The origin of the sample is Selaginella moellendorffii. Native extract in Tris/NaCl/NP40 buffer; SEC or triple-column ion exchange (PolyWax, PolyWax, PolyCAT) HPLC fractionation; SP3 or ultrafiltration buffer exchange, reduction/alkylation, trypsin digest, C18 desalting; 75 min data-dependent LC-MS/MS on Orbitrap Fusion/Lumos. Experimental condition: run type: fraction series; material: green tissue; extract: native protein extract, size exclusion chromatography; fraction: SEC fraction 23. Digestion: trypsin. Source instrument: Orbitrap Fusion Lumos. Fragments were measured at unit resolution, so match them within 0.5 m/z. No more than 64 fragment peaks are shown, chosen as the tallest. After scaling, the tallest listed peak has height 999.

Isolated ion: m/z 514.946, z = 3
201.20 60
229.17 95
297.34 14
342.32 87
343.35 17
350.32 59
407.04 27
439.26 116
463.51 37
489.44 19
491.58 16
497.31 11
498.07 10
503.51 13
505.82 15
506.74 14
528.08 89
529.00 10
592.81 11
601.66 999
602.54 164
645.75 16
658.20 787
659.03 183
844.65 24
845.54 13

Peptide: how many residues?
Its length is 13 residues.

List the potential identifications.
DLIFELLHVNSSR (99%)

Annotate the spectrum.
{"350.32": "y(6)²⁺", "407.04": "y(7)²⁺", "528.08": "y(9)²⁺", "601.66": "y(10)²⁺", "658.20": "y(11)²⁺", "439.26": "y(11)³⁺", "229.17": "b(2)", "342.32": "b(3)", "489.44": "b(4)", "844.65": "b(7)", "201.20": "a(2)", "845.54": "b(7) 13C"}